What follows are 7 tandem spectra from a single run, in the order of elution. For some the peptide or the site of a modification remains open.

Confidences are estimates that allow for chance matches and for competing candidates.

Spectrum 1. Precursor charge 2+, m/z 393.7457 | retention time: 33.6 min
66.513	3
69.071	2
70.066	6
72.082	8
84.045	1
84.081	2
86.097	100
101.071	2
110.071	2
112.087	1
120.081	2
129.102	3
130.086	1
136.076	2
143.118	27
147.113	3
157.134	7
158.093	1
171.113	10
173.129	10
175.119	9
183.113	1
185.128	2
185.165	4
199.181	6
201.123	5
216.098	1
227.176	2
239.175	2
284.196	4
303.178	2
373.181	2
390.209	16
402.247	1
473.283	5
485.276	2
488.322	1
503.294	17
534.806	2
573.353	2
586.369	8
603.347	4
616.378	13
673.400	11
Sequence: GLLLSQR (fair)
Marked peaks:
84.045: immonium Q-NH3
86.097: immonium L/I
101.071: immonium Q
112.087: immonium R-NH3
143.118: a2
158.093: y1-NH3
171.113: b2
173.129: internal LS-CO
175.119: y1
183.113: internal LS-H2O
199.181: internal LL-CO
201.123: internal LS
216.098: internal SQ
227.176: internal LL
284.196: b3
303.178: y2
373.181: y3-NH3
390.209: y3
503.294: y4
616.378: y5

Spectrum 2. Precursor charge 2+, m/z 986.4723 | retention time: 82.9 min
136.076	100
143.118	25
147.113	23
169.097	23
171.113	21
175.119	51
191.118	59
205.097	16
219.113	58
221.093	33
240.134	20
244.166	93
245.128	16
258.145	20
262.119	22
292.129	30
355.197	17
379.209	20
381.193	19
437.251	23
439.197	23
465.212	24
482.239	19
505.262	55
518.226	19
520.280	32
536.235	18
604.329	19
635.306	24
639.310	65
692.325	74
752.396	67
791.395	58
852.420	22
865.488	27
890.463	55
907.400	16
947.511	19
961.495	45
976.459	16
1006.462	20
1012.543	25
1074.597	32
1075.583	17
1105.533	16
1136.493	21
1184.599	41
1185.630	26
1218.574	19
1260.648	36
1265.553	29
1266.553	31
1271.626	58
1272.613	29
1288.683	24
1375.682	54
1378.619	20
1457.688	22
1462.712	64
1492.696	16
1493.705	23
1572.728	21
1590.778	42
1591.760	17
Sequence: unknown

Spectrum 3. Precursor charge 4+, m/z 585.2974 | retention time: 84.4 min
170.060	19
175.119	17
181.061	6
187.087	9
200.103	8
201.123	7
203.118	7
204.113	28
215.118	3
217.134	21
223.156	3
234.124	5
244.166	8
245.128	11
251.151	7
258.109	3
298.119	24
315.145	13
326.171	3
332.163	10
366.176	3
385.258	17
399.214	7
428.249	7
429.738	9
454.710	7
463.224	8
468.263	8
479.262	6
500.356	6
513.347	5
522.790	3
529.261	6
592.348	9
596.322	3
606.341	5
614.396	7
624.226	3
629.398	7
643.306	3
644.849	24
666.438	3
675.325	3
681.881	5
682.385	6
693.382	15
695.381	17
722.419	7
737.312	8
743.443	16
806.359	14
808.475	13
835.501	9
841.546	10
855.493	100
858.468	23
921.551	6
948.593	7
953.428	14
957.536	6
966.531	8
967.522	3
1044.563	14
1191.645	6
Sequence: no reliable match

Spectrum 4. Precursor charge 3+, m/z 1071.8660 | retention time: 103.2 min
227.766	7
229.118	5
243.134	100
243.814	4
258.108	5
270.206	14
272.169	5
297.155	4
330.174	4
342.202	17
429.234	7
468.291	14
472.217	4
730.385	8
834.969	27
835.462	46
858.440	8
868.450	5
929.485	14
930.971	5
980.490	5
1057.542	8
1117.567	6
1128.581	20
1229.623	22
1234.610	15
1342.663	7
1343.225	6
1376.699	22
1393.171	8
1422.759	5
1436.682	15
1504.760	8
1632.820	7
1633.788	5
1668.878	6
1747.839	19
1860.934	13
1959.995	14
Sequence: unassigned

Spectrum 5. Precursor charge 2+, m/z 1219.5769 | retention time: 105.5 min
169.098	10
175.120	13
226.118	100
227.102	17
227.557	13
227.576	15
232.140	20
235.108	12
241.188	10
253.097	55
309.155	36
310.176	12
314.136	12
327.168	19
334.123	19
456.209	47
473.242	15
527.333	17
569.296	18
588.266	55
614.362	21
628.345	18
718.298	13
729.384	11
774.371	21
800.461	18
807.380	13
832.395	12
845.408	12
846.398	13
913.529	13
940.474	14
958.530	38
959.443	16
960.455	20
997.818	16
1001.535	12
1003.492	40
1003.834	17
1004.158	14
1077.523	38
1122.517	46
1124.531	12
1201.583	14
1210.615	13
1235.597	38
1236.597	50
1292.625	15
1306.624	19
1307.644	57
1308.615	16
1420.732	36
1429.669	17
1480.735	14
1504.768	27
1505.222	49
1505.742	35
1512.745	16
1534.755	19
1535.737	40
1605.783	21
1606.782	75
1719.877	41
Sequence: not identified
Some peaks fit a peptide that may have been co-isolated: DFPQTEIADLALYNASVDYYK (2+), giving y2 310.176, y3 473.242, y4 588.266, y6 774.371, y7 845.408, y8 959.443, y9 1122.517, y10 1235.597, y11 1306.624, y14 1605.783

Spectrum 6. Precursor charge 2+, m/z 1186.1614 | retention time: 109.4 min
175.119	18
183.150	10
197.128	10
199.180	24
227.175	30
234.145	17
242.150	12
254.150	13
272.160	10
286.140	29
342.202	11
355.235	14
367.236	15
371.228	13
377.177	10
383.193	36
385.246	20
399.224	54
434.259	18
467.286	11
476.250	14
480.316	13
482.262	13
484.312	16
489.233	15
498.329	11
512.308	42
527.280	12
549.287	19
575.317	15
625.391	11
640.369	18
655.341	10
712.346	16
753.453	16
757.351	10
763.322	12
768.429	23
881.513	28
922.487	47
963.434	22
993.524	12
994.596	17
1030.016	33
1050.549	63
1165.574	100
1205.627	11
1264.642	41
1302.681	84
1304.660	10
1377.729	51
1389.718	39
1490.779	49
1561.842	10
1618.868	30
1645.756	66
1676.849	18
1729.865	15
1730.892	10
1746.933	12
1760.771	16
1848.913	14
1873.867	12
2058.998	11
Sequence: unidentified
Some peaks fit a peptide that may have been co-isolated: LTVPLGDWTSPGGGFQAIVEATR (2+), giving y1 175.119, y5 575.317, y12 1205.627, y13 1302.681, y14 1389.718, y16 1676.849

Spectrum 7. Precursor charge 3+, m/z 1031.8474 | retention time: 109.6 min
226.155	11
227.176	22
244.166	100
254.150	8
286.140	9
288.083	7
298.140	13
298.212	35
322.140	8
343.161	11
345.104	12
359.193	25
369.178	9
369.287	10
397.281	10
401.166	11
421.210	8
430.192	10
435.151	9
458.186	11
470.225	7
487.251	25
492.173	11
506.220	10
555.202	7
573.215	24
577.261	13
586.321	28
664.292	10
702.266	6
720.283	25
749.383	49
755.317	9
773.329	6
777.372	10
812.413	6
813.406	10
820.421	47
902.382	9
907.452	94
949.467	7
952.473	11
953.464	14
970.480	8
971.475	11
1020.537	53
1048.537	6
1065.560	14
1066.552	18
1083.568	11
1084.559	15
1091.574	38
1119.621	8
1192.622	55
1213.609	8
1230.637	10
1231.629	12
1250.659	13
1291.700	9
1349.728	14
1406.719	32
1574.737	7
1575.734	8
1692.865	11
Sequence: no reliable match

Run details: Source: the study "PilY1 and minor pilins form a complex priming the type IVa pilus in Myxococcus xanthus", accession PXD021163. Species sampled: Myxococcus xanthus DK 1622. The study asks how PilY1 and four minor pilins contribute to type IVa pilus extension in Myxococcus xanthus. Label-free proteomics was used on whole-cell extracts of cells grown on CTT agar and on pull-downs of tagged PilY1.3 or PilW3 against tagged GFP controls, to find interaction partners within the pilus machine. Sample conditions: strain: DK1622 derivative. The digesting enzyme was trypsin. Instrument for these spectra: Q Exactive.